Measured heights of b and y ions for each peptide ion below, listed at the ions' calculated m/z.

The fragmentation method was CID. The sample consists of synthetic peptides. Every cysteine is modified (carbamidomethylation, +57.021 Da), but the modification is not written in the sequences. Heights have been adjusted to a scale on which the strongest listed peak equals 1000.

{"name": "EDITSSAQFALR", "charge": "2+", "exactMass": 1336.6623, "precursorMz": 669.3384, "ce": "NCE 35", "masses": [245.077, 288.203, 353.206, 358.161, 359.240, 440.238, 459.209, 490.762, 506.309, 546.241, 547.304, 604.817, 633.273, 634.367, 704.310, 705.404, 792.436, 832.368, 879.468, 979.437, 980.516, 1050.474, 1093.600, 1163.558, 1208.627], "heights": [117, 246, 3, 139, 311, 12, 176, 160, 596, 85, 189, 10, 110, 562, 85, 589, 780, 148, 1000, 105, 858, 147, 77, 136, 4], "assignment": ["b(2)", "y(2)", "y(6)++", "b(3)", "y(3)", "y(8)++", "b(4)", "y(9)++", "y(4)", "b(5)", "y(10)++", "y(11)++", "b(6)", "y(5)", "b(7)", "y(6)", "y(7)", "b(8)", "y(8)", "b(9)", "y(9)", "b(10)", "y(10)", "b(11)", "y(11)"]}

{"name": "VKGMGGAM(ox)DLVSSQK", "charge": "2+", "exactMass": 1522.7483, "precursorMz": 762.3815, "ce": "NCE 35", "masses": [228.171, 275.171, 285.192, 301.160, 362.203, 416.233, 432.191, 449.235, 462.229, 473.254, 497.747, 526.258, 530.276, 538.267, 548.304, 554.769, 601.313, 620.289, 625.299, 648.800, 661.388, 689.329, 712.847, 748.348, 776.415, 863.375, 923.450, 976.459, 994.487, 1051.509, 1075.527, 1108.530, 1162.559, 1239.571, 1249.592, 1296.592, 1377.650, 1424.687], "heights": [67, 61, 40, 45, 97, 127, 137, 527, 45, 81, 34, 38, 121, 60, 244, 104, 176, 87, 76, 216, 743, 182, 551, 179, 172, 439, 198, 297, 159, 262, 451, 646, 144, 128, 75, 1000, 170, 4], "assignment": ["b(2)", "y(2)", "b(3)", "b(7)++", "y(3)", "b(4)", "b(9)++", "y(4)", "y(8)++", "b(5)", "y(9)++", "y(10)++", "b(6)", "b(11)++", "y(5)", "y(11)++", "b(7)", "y(12)++", "b(13)++", "y(13)++", "y(6)", "b(14)++", "y(14)++", "b(8)", "y(7)", "b(9)", "y(8)", "b(10)", "y(9)", "y(10)", "b(11)", "y(11)", "b(12)", "y(12)", "b(13)", "y(13)", "b(14)", "y(14)"]}

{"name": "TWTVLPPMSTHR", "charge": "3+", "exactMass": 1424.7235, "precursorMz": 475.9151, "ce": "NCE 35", "masses": [156.593, 175.119, 207.116, 250.632, 288.134, 312.178, 316.153, 364.679, 389.182, 413.205, 413.226, 469.747, 488.250, 500.258, 519.282, 569.805, 601.334, 631.298, 662.845, 698.387, 728.351, 795.440, 825.404, 926.480, 938.488, 1037.556], "heights": [2, 20, 2, 12, 287, 10, 4, 11, 43, 357, 357, 329, 7, 45, 109, 1000, 18, 464, 10, 5, 40, 4, 49, 1, 6, 1], "assignment": ["y(2)++", "y(1)", "y(3)++", "y(4)++", "b(2)", "y(2)", "y(5)++", "y(6)++", "b(3)", "y(7)++", "y(3)", "y(8)++", "b(4)", "y(4)", "y(9)++", "y(10)++", "b(5)", "y(5)", "y(11)++", "b(6)", "y(6)", "b(7)", "y(7)", "b(8)", "y(8)", "y(9)"]}

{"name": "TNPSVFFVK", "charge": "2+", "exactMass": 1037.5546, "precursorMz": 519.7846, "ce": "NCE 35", "masses": [147.113, 216.098, 246.181, 313.151, 320.197, 393.250, 400.183, 412.239, 469.261, 499.251, 540.318, 639.386, 646.320, 726.419, 793.388, 823.471, 892.456, 937.514], "heights": [1, 291, 4, 3, 1, 14, 5, 308, 13, 3, 41, 10, 5, 16, 4, 1000, 7, 1], "assignment": ["y(1)", "b(2)", "y(2)", "b(3)", "y(5)++", "y(3)", "b(4)", "y(7)++", "y(8)++", "b(5)", "y(4)", "y(5)", "b(6)", "y(6)", "b(7)", "y(7)", "b(8)", "y(8)"]}

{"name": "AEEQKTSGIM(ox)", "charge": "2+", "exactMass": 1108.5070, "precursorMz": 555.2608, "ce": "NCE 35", "masses": [166.053, 201.087, 279.137, 330.130, 336.159, 344.169, 416.196, 423.191, 455.221, 458.188, 472.738, 519.742, 524.238, 586.283, 652.333, 687.331, 774.363, 780.392, 831.384, 909.435, 944.468], "heights": [302, 198, 104, 77, 112, 6, 25, 160, 396, 178, 166, 101, 191, 116, 322, 147, 197, 211, 153, 328, 1000], "assignment": ["y(1)", "b(2)", "y(2)", "b(3)", "y(3)", "b(6)++", "b(8)++", "y(4)", "y(8)++", "b(4)", "b(9)++", "y(9)++", "y(5)", "b(5)", "y(6)", "b(6)", "b(7)", "y(7)", "b(8)", "y(8)", "b(9)"]}